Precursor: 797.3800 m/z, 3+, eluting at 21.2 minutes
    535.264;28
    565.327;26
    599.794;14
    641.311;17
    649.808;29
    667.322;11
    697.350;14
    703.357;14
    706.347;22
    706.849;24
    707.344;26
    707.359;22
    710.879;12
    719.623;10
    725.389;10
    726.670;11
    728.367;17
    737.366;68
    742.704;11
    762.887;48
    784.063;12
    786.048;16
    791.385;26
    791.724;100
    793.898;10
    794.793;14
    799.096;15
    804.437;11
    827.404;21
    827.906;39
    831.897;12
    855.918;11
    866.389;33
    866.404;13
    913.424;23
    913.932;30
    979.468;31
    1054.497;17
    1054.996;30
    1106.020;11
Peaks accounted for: y7+ at 737.366; y8+ +E at 866.389; y9+ +L at 979.468; y15++ at 831.897; b6+ at 728.367; b9++ +HCT at 535.264; b11++ +QT at 649.808; b12++ +L at 706.347; b13++ +L at 762.887; b14++ +E at 827.404; b15++ +G at 855.918; b16++ +D at 913.424; b19++ +GPK at 1054.497; y13-NH3++ at 703.357; b11-NH3++ at 641.311; b12-H2O++ at 697.350; parent-H2O+++ at 791.385; parent-NH3+++ at 791.724; b12++ isotope at 706.849; b12++ 2nd isotope at 707.344; b12++ 2nd isotope at 707.359; b14++ isotope at 827.906; b16++ isotope at 913.932; b19++ isotope at 1054.996
Call: ENENKIHCTQTLLEGDGPKTY
P(correct): 90%
PTMs: none
Molecular formula: C101H160N28O37S
Monoisotopic mass: 2389.1220 Da
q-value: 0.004
Protein match: Cellular retinoic acid-binding protein 1 (CRABP1, P29762)
Organism: Homo sapiens
Measured neutral mass: 2389.118 Da
Order not shown by the fragments: E1-I6, H7-T9, Q10-T11, G17-K19, T20-Y21

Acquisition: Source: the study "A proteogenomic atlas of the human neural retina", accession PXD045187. In terms of species, the sample is from Homo sapiens. Experimental condition: material: neural retina; clinical group: healthy (no visual impairment). Peptides were generated by digestion with chymotrypsin. Data acquired on timsTOF Pro 2.